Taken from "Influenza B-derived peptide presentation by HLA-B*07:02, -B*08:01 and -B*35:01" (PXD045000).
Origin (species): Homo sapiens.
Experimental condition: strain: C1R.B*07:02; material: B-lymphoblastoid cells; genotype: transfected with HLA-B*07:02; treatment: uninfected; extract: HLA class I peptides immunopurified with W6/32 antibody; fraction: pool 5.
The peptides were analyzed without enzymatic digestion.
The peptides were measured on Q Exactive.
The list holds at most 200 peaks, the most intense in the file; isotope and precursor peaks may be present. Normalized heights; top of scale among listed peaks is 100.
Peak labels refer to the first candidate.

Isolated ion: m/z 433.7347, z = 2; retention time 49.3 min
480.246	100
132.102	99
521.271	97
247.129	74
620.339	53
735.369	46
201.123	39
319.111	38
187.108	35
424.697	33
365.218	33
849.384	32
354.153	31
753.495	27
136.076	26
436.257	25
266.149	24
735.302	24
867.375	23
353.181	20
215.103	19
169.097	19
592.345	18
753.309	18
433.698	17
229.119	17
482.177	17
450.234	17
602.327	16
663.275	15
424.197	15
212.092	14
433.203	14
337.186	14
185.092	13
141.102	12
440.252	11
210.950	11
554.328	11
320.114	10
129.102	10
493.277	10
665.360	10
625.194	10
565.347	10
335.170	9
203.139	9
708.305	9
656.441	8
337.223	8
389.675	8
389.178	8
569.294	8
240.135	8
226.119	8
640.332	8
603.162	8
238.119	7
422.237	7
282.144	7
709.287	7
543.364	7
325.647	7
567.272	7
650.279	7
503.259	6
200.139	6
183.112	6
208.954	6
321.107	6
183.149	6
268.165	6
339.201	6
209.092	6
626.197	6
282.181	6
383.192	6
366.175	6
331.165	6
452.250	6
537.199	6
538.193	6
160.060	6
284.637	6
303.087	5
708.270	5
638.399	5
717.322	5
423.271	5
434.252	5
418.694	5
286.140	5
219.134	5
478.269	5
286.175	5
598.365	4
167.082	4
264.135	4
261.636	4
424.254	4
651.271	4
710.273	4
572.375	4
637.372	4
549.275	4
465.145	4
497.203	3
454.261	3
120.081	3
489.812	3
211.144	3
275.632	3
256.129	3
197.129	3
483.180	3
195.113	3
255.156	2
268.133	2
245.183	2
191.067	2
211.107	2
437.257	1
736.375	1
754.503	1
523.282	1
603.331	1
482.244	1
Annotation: b(2)-H2O = 167.082 | b(2) = 185.092 | y(2)-H2O = 229.119 | int SPA-H2O = 238.119 | int APA = 240.135 | y(2) = 247.129 | int SPA = 256.129 | b(3)-H2O = 264.135 | int PAP = 266.149 | int PAV = 268.165 | b(3) = 282.144 | b(4)-H2O = 335.170 | int PAPA = 337.186 | int APAV = 339.201 | b(4) = 353.181 | a(5) = 422.237 | int PAPAV = 436.257 | int PAPAV 13C = 437.257 | b(5) = 450.234 | a(6) = 493.277 | b(6)-H2O = 503.259 | b(6) = 521.271 | a(7) = 592.345 | b(7)-H2O = 602.327 | b(7)-H2O 13C = 603.331 | b(7) = 620.339
Peptide: PSPAPAVLD [more likely than not]; alternatively APSPPAVDL [less likely]